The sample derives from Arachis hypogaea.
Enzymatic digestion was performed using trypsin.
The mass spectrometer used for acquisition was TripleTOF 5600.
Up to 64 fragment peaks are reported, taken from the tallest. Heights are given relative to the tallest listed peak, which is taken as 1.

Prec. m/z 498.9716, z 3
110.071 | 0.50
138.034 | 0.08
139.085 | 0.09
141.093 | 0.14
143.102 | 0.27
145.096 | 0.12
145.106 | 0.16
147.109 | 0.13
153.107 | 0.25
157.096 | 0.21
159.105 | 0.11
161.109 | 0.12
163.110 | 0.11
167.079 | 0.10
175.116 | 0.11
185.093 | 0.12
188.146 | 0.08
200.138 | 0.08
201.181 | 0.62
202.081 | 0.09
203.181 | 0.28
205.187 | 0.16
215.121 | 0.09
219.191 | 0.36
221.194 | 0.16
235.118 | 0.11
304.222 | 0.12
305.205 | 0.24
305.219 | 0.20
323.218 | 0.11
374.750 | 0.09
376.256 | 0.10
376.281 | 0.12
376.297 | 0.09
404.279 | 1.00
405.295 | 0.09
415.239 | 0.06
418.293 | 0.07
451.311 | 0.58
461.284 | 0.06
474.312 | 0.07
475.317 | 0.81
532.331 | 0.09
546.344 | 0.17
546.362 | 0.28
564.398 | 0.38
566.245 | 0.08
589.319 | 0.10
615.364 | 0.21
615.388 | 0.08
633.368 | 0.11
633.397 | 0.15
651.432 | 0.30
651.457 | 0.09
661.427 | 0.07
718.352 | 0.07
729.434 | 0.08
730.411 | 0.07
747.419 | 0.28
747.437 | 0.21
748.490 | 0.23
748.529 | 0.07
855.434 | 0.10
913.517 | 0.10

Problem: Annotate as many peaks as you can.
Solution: {"y1": 451.311, "y2": 564.398, "y3": 651.432, "y4": 748.490, "y4(2+)": 374.750, "b1": 404.279, "b2": 475.317, "b3": 546.362, "b4": 633.397, "b5": 747.437, "b4-H2O": 615.388, "b5-H2O": 729.434, "b5-NH3": 730.411, "b7-H2O": 913.517, "a1": 376.281}

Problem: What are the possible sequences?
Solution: (+304.21)-VAASNPSLK(+304.21)
Match probability: 99%
Close rivals: nothing close